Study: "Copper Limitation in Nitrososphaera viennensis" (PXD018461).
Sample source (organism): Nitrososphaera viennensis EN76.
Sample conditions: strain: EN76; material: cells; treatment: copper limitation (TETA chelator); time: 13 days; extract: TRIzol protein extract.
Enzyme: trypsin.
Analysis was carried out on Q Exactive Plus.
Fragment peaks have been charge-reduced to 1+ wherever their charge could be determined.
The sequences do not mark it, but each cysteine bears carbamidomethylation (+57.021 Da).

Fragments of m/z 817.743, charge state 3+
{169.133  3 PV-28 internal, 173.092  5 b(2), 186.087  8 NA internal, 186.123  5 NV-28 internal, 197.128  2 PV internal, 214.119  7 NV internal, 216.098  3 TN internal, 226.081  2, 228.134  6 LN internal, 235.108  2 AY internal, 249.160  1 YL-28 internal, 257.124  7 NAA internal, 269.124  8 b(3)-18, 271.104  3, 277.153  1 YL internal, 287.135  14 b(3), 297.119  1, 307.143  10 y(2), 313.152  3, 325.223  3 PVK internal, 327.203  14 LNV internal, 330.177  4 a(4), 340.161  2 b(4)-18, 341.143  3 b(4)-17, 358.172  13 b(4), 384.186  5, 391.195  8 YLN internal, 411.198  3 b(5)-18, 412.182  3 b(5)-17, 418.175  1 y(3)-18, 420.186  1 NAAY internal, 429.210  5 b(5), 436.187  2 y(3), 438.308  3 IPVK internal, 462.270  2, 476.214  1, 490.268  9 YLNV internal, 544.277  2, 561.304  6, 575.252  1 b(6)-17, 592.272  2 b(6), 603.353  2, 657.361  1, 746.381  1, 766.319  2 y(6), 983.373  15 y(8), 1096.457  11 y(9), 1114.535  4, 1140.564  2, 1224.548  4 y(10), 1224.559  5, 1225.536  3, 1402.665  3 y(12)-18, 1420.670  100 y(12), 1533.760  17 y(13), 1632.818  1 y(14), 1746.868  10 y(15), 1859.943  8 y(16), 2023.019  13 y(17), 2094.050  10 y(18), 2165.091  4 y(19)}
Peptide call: ATNAAYLNVIPVKLGCGSWECK [99%]
Modifications: only the fixed ones
Formula: C108H171N29O32S2
Calculated monoisotopic mass: 2450.2086 Da
Backbone bonds with an ion: 15 of 21
Protein: Small ribosomal subunit protein uS5 (rps5p, A0A060HQ02)
Position in protein: 107-128
Precursor neutral mass: 2450.207 Da